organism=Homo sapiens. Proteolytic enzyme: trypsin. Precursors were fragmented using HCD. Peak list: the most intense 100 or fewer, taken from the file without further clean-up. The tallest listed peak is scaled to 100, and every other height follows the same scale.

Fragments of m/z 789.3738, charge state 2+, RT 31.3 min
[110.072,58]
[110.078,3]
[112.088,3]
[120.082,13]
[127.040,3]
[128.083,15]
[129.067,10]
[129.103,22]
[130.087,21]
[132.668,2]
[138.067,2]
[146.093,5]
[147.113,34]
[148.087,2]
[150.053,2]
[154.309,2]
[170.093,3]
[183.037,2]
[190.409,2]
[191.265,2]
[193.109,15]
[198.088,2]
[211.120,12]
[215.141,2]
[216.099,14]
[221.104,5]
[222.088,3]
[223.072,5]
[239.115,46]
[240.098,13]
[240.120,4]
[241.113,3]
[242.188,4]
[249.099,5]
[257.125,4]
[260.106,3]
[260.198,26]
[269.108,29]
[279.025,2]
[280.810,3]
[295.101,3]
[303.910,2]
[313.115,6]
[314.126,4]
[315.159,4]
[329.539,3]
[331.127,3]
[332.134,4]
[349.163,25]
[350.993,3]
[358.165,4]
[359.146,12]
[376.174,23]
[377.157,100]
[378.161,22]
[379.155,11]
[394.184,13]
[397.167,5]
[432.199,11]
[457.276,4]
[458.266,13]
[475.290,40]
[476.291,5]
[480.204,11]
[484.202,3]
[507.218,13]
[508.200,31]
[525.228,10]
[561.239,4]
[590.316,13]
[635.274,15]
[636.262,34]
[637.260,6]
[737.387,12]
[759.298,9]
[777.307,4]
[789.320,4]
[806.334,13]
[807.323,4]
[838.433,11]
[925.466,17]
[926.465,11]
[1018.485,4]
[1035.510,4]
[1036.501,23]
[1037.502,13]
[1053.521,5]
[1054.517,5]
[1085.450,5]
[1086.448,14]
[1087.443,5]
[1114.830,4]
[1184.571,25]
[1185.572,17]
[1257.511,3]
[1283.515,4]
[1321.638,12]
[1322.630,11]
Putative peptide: QQHMQSTFDNTIK
Confidence: almost certain
Next best: n/a
Modified residues: none
Elemental formula: C66H104N20O23S
Error: +1.7 ppm
Residues whose order the peaks leave open: N10-T11
Explained peaks: [(110.072, "imm. H"), (120.082, "imm. F"), (129.103, "y1-H2O"), (130.087, "y1-NH3"), (147.113, "y1"), (198.088, "int. QS-H2O"), (215.141, "int. TI"), (216.099, "int. QS"), (239.115, "b2-H2O"), (240.098, "b2-NH3"), (240.120, "b2-H2O iso1"), (241.113, "int. HM-CO"), (242.188, "y2-H2O"), (257.125, "b2"), (260.106, "int. MQ"), (260.198, "y2"), (269.108, "int. HM"), (313.115, "int. DNT-H2O"), (331.127, "int. DNT"), (376.174, "b3-H2O"), (377.157, "b3-NH3"), (378.161, "b3-NH3 iso1"), (394.184, "b3"), (397.167, "int. QHM"), (457.276, "y4-H2O"), (458.266, "y4-NH3"), (475.290, "y4"), (476.291, "y4 iso1"), (484.202, "int. HMQS"), (507.218, "b4-H2O"), (508.200, "b4-NH3"), (525.228, "b4"), (590.316, "y5"), (635.274, "b5-H2O"), (636.262, "b5-NH3"), (637.260, "b5-NH3 iso1"), (737.387, "y6"), (838.433, "y7"), (925.466, "y8"), (926.465, "y8 iso1"), (1035.510, "y9-H2O"), (1036.501, "y9-NH3"), (1037.502, "y9-NH3 iso1"), (1053.521, "y9"), (1054.517, "y9 iso1"), (1085.450, "b9-H2O"), (1184.571, "y10"), (1185.572, "y10 iso1")]